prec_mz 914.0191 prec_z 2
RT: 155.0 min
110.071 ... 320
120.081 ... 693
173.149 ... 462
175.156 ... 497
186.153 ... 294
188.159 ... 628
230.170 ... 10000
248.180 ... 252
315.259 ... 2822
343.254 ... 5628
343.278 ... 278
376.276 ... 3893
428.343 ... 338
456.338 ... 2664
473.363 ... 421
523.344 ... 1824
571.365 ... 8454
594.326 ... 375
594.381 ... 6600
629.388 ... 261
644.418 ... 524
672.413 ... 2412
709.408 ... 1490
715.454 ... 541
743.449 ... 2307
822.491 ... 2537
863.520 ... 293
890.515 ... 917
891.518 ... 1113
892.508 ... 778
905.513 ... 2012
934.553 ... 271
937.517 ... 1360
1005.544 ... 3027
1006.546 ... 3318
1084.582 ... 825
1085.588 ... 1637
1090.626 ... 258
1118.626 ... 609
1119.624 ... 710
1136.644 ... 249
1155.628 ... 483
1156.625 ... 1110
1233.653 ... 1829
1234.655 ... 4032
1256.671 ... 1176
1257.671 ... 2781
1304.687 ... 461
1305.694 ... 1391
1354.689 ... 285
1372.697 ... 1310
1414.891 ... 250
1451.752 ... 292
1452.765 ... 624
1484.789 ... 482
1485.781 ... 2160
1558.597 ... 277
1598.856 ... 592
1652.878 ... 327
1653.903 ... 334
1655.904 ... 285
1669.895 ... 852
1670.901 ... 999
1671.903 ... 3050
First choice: (+229.16)-LLDTAFDLDAFK(+229.16)
Certainty: very high
Molecular formula: C80[13C]8H137N15[15N]2O24
Intensity explained: 71%
Bonds covered: 11 of 11
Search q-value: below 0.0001
Neutral mass: 1826.024 Da
Stretches of unproven order: none
Annotated peaks: [(376.276, "y1"), (523.344, "y2"), (594.381, "y3"), (709.408, "y4"), (822.491, "y5"), (937.517, "y6"), (1084.582, "y7"), (1155.628, "y8"), (1256.671, "y9"), (1484.789, "y11"), (343.254, "b1"), (456.338, "b2"), (571.365, "b3"), (672.413, "b4"), (743.449, "b5"), (890.515, "b6"), (1005.544, "b7"), (1118.626, "b8"), (1233.653, "b9"), (1304.687, "b10"), (1451.752, "b11"), (315.259, "a1"), (428.343, "a2"), (644.418, "a4"), (715.454, "a5"), (1090.626, "a8"), (905.513, "precursor-NH3 2+"), (120.081, "immonium F"), (230.170, "tag ion"), (1006.546, "b7 isotope"), (1119.624, "b8 isotope")]

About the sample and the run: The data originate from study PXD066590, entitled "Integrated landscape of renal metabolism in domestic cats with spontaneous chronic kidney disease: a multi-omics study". The sample comes from Felis catus. The sample: material: kidney medulla. The protease used was trypsin. Measured on Orbitrap Fusion Lumos.